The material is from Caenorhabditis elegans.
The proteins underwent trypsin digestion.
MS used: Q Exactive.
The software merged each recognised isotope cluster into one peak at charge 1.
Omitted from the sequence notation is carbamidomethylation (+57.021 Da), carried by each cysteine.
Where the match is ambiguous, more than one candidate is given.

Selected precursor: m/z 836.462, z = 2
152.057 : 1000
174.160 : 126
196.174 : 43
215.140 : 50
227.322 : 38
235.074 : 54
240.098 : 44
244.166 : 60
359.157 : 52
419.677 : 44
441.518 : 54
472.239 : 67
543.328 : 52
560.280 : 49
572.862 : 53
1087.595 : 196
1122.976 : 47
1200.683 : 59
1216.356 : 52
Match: ITEQITTVQTELAPK
Estimated probability: 90%
Elemental formula: C73H126N18O26
Protein match: Paralyzed arrest at two-fold protein 6 (pat-6, O16785)
Location: 234-248
Species: Caenorhabditis elegans
Neutral mass: 1670.909 Da
Annotation: 244.166 (y2) | 1087.595 (y10) | 1200.683 (y11) | 215.140 (b2) | 472.239 (b4) | 359.157 (int TEQ)